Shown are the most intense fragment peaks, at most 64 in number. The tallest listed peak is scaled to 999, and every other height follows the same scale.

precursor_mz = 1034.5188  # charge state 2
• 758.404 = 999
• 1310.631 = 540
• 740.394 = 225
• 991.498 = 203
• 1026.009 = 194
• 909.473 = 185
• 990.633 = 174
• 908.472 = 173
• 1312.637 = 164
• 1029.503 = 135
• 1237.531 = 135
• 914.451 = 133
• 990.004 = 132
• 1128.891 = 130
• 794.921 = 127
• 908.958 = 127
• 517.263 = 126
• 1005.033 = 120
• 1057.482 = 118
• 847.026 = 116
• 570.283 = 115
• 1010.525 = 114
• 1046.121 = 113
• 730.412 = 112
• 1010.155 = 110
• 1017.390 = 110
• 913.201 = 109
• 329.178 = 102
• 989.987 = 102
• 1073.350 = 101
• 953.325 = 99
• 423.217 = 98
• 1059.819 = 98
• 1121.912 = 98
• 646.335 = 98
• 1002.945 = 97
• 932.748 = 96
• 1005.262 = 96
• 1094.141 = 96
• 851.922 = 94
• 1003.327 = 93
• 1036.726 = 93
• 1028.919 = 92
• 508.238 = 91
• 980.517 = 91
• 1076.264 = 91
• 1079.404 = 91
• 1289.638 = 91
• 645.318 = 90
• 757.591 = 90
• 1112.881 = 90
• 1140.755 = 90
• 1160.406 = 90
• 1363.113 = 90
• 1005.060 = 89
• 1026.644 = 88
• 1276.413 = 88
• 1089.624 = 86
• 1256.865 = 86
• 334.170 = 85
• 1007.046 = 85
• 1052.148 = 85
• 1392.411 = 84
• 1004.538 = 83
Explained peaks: 329.178 is b4 | 423.217 is y4 | 517.263 is b6 | 570.283 is b7-H2O | 645.318 is b8 | 730.412 is a9 | 740.394 is b9-H2O | 758.404 is b9 | 851.922 is b18++ | 908.472 is b19++ | 990.004 is b20++ | 1026.009 is parent-NH3++ | 1310.631 is y12
Candidate sequences:
1) AGISTSAGIPDFRSPSTGLYA 90%
Mods: none
Elemental formula: C91H142N24O31
Monoisotopic mass: 2067.0273 Da
Precursor error: -2.0 ppm
Cleavages seen: 8 of 20
Organism: Mus musculus

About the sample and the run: The biological source of the sample is Mus musculus. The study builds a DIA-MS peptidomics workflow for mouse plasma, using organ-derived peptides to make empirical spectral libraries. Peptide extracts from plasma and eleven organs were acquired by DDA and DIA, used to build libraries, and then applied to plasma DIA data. Recorded for this sample: material: hippocampus; extract: endogenous peptide extract. Sample preparation did not include digestion with a protease. Tandem mass spectra were obtained on timsTOF HT.